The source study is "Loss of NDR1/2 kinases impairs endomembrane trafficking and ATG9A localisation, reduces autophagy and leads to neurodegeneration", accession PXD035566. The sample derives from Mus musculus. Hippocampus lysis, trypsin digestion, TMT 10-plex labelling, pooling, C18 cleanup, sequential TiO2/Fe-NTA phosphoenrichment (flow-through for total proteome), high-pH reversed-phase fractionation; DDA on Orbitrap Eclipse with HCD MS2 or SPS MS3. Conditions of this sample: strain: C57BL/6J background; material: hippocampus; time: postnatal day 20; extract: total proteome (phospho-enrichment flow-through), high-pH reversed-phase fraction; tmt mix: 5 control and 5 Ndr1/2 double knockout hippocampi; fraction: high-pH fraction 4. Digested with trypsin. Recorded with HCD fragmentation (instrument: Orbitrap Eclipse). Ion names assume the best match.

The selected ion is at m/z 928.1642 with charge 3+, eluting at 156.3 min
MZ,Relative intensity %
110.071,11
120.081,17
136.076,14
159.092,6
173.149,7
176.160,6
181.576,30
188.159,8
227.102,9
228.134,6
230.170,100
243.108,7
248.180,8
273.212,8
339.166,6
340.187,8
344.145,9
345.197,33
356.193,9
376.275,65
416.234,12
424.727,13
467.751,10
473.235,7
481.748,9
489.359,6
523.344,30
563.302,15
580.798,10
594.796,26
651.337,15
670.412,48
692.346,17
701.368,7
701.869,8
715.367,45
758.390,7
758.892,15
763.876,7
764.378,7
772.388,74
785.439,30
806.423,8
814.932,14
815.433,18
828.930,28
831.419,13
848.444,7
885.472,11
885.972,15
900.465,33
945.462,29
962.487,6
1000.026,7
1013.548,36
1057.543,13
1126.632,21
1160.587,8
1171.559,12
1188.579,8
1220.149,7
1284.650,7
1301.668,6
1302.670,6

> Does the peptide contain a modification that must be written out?
Yes, a TMT 6/10/11-plex tag on the N-terminus and a TMT 6/10/11-plex tag on K19.

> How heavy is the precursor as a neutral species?
Result 2781.471 Da; calc: (m/z − 1.00728) × 3.

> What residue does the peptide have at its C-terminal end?
That is lysine (K).

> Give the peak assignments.
376.275 [y1]; 523.344 [y2]; 670.412 [y3]; 785.439 [y4]; 900.465 [y5]; 1013.548 [y6]; 1126.632 [y7]; 345.197 [b1]; 416.234 [b2]; 563.302 [b3]; 692.346 [b4]; 848.444 [b5]; 424.727 [b5^2]; 962.487 [b6]; 481.748 [b6^2]; 1188.579 [b8]; 594.796 [b8^2]; 1301.668 [b9]; 651.337 [b9^2]; 715.367 [b10^2]; 772.388 [b11^2]; 828.930 [b12^2]; 885.472 [b13^2]; 831.419 [b5-17]; 945.462 [b6-17]; 473.235 [b6-17^2]; 1171.559 [b8-17]; 1284.650 [b9-17]; 763.876 [b11-17^2]; 1160.587 [a8]; 227.102 [int PE]; 228.134 [int NL]; 243.108 [int QN]; 340.187 [int PEL]; 344.145 [int LDD]; 356.193 [int LQN]; 120.081 [F immonium]; 230.170 [tag ion]; 764.378 [b11-17^2 M+1]; 885.972 [b13^2 M+1]; 1302.670 [b9 M+1]

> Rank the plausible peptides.
[+229.1629]-DAFERNPELQNLLLDDFFK[+229.1629]
Confidence in the match: 0.99
Could also be: none in contention

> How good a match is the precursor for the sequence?
The calculated m/z is 928.1654, so the error is -1.3 ppm.

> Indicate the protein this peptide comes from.
6-phosphogluconate dehydrogenase, decarboxylating (Pgd, Q9DCD0), residues 378 to 396.

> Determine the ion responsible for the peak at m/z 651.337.
The identity of the m/z 651.337 peak is b9^2: the first 9 residues (DAFERNPEL), charge 2+.

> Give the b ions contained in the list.
b1, b2, b3, b4, b5, b6, b8, b9, b10, b11, b12 and b13.